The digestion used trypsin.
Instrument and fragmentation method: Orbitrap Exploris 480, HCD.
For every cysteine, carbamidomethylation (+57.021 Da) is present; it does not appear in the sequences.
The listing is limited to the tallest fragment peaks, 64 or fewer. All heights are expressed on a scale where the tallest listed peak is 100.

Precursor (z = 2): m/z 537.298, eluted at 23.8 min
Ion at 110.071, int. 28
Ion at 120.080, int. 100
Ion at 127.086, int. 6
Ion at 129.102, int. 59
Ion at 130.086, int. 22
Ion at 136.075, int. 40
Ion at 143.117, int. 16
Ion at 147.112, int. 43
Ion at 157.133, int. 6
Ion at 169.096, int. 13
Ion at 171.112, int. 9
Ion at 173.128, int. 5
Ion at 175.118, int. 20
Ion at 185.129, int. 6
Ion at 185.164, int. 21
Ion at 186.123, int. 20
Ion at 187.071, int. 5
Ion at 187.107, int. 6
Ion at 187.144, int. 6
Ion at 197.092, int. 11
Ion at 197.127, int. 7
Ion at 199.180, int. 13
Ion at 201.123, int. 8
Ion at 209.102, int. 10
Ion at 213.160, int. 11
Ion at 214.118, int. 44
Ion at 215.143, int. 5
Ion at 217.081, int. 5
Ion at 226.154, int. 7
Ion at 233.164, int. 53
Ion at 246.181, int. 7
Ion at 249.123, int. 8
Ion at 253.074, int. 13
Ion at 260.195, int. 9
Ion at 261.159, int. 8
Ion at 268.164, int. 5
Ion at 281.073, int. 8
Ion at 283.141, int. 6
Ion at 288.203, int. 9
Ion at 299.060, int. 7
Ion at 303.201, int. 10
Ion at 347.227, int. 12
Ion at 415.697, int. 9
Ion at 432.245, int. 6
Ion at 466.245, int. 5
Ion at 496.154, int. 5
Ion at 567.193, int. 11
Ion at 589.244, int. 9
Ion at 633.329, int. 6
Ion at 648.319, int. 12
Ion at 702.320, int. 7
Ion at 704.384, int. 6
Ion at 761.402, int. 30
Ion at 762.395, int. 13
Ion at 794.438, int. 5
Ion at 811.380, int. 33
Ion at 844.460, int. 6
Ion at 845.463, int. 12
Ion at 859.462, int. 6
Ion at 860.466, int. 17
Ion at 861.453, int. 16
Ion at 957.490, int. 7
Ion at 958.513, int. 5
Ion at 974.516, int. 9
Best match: VNVGDEITVK
Reliability: 0.99
Share of listed intensity explained: 34%
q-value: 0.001
Observed mass: 1072.581 Da
Peptide ends: one end was not made by the enzyme
Residues the ladder does not order: D5-I7
Marked peaks: 129.10 y1-H2O; 130.09 y1-NH3; 147.11 y1; 186.12 a2; 197.09 b2-NH3; 214.12 b2; 246.18 y2; 347.23 y3; 704.38 y6; 761.40 y7; 811.38 b8-NH3; 860.47 y8; 957.49 y9-NH3; 974.52 y9